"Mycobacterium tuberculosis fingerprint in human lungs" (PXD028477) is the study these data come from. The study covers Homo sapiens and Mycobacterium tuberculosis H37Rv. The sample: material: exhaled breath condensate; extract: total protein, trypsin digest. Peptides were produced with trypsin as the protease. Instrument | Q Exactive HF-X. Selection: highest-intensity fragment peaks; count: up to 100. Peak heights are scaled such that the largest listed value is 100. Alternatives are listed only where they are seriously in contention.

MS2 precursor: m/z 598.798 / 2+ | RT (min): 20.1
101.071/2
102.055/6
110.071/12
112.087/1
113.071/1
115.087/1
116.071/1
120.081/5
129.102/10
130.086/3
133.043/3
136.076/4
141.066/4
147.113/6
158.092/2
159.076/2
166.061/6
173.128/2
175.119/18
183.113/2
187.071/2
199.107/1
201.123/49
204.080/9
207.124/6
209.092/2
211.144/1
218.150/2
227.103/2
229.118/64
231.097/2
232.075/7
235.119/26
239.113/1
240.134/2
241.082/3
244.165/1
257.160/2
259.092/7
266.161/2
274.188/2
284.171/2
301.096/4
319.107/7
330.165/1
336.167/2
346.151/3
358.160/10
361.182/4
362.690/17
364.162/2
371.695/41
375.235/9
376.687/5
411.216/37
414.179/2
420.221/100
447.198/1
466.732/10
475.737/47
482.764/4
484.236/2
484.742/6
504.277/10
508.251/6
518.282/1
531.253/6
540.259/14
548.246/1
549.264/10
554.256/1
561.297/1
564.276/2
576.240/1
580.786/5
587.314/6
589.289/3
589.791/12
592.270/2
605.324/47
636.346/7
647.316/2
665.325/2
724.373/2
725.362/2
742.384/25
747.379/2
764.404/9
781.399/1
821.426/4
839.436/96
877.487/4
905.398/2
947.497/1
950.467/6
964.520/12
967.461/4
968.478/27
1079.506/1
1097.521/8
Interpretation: VEEPHTETVR
Posterior probability: 0.99
PTMs: none
Chemical formula: C50H81N15O19
Explained intensity: 80%
Backbone bonds with an ion: 9 of 9
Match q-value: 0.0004
Protein match: Alpha-2-macroglobulin (A2M, P01023)
Species: Homo sapiens
Stretches of unproven order: none
Ions assigned: 102.055 -> imm E; 110.071 -> imm H; 112.087 -> imm R-NH3; 158.092 -> y1-NH3; 175.119 -> y1; 199.107 -> EP-CO internal; 201.123 -> a2; 207.124 -> PH-CO internal; 209.092 -> EP-H2O internal; 227.103 -> EP internal; 229.118 -> b2; 231.097 -> TE internal; 235.119 -> PH internal; 239.113 -> HT internal; 241.082 -> EE-H2O internal; 257.160 -> y2-NH3; 259.092 -> EE internal; 274.188 -> y2; 330.165 -> a3; 336.167 -> PHT internal; 346.151 -> EPH-H2O internal; 358.160 -> b3; 362.690 -> y6-H2O 2+; 364.162 -> EPH internal; 371.695 -> y6 2+; 375.235 -> y3; 411.216 -> y7-H2O 2+; 420.221 -> y7 2+; 475.737 -> y8-H2O 2+; 484.742 -> y8 2+; 504.277 -> y4; 540.259 -> y9-H2O 2+; 549.264 -> y9 2+; 564.276 -> a5; 587.314 -> y5-H2O; 589.791 -> prec-H2O 2+; 592.270 -> b5; 605.324 -> y5; 665.325 -> PHTETV internal; 724.373 -> y6-H2O; 725.362 -> y6-NH3; 742.384 -> y6; 821.426 -> y7-H2O; 839.436 -> y7; 905.398 -> b8-H2O; 950.467 -> y8-H2O; 968.478 -> y8; 1079.506 -> y9-H2O; 1097.521 -> y9